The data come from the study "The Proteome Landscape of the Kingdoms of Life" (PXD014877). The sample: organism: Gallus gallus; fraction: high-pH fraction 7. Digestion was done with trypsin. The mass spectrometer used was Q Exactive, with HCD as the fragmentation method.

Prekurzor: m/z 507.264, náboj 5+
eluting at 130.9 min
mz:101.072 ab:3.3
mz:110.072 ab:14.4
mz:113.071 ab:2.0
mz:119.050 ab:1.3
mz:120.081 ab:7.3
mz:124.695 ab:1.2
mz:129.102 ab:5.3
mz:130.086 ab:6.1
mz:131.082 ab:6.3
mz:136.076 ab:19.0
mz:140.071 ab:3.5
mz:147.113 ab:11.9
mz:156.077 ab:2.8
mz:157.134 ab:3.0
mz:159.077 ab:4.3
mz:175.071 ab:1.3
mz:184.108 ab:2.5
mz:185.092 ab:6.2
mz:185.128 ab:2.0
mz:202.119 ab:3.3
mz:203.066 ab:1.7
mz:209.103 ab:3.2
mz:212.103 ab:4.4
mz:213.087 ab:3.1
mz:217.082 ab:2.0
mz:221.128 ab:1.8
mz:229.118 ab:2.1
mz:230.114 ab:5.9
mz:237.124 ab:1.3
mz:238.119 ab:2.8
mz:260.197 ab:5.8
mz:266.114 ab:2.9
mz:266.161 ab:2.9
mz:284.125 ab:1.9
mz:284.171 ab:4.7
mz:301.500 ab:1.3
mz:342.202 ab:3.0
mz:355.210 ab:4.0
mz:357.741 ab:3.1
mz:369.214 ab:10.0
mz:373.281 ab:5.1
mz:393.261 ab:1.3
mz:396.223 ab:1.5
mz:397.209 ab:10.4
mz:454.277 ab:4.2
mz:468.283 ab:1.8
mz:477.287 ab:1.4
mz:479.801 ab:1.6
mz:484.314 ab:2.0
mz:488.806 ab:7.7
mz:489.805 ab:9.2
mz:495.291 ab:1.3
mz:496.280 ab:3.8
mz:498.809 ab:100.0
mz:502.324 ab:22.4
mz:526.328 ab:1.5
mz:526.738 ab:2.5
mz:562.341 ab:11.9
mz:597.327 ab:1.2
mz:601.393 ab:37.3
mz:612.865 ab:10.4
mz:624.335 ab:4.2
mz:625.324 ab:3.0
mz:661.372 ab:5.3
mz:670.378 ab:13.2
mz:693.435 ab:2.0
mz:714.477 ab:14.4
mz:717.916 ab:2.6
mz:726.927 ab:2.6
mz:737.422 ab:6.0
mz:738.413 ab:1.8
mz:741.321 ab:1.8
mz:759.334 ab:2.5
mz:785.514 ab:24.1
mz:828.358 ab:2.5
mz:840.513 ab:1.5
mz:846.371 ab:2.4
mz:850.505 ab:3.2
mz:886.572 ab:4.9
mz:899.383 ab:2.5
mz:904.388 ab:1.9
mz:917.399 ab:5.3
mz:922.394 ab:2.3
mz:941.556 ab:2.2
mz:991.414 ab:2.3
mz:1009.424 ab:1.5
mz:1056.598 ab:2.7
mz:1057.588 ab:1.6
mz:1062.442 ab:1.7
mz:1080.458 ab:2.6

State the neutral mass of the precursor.
Evaluating 5 × (m/z − 1.00728) gives 2531.284 Da.

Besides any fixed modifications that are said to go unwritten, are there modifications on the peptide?
The answer is no.

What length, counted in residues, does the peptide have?
Peptide length = 22 residues.

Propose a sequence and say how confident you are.
- ASDELHYTYLDTFGRPVIVAHK (prob. 0.99)

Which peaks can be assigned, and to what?
147.113 y1 +K, 284.171 y2 +H, 355.210 y3 +A, 454.277 y4 +V, 488.806 y9 2+, 562.341 y10 2+ +F, 612.865 y11 2+ +T, 670.378 y12 2+ +D, 726.927 y13 2+ +L, 159.077 b2 +AS, 917.399 b8, 1080.458 b9 +Y, 129.102 y1-H2O, 130.086 y1-NH3, 266.161 y2-H2O, 661.372 y12-H2O 2+, 717.916 y13-H2O 2+, 899.383 b8-H2O, 1062.442 b9-H2O, 131.082 a2, 110.072 Imm-H, 120.081 Imm-F, 136.076 Imm-Y

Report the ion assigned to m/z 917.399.
Peak m/z 917.399 -> b8: the first 8 residues (ASDELHYT), charge 1+.